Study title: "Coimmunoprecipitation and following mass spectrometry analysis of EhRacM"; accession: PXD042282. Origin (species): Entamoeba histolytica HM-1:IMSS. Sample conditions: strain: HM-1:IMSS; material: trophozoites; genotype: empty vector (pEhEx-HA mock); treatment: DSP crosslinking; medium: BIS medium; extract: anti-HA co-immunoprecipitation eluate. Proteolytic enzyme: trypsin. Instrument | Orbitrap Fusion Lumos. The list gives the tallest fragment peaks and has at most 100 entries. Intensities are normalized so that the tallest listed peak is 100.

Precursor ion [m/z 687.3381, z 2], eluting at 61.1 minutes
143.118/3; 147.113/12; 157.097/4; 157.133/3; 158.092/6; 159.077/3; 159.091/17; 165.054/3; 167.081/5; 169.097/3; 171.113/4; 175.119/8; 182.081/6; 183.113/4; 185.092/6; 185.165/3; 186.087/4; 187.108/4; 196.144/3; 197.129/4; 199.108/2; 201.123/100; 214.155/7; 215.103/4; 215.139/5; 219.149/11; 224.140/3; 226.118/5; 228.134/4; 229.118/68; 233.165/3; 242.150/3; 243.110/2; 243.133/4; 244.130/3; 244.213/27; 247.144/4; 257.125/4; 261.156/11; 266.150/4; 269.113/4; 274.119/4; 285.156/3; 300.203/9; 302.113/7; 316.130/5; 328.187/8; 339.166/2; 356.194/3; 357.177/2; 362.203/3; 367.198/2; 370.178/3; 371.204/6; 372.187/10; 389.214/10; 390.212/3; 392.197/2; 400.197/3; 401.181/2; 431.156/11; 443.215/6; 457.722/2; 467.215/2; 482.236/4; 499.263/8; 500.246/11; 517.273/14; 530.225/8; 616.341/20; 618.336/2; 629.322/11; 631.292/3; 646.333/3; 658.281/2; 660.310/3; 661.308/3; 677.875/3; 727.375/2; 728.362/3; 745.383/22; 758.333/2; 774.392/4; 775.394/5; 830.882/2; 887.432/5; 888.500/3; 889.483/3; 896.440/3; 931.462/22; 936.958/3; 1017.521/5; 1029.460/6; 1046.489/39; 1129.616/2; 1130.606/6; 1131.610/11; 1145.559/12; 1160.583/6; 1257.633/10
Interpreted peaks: 147.113 y1 +K | 261.156 y2 +N | 389.214 y3 +Q | 517.273 y4 +Q | 616.341 y5 +V | 745.383 y6 +E | 931.462 y7 +W | 1046.489 y8 +D | 1145.559 y9 +V | 229.118 b2 +DL | 328.187 b3 +V | 443.215 b4 +D | 758.333 b6 +WE | 244.130 y2-NH3 | 371.204 y3-H2O | 372.187 y3-NH3 | 499.263 y4-H2O | 500.246 y4-NH3 | 727.375 y6-H2O | 728.362 y6-NH3 | 457.722 y7-NH3^2+ | 1029.460 y8-NH3 | 201.123 a2 | 187.108 internal VD-CO | 215.103 internal VD | 228.134 internal VQ | 243.110 internal QN | 257.125 internal QQ | 274.119 internal DW-CO | 302.113 internal DW | 316.130 internal WE | 339.166 internal EVQ-H2O | 356.194 internal VQQ | 357.177 internal EVQ | 401.181 internal VDW | 431.156 internal DWE | 530.225 internal VDWE | 159.091 W immonium
Peptide: DLVDWEVQQNK
ID confidence: 0.99
Modifications: none; Chemical formula: C60H92N16O21; Calculated monoisotopic mass: 1372.6623 Da; Precursor mass error: -0.5 ppm; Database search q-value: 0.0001; From protein: CDP-diacylglycerol--inositol 3-phosphatidyltransferase (EHI_069630, C4LWQ0); Taxon: Entamoeba histolytica; Precursor neutral mass: 1372.662 Da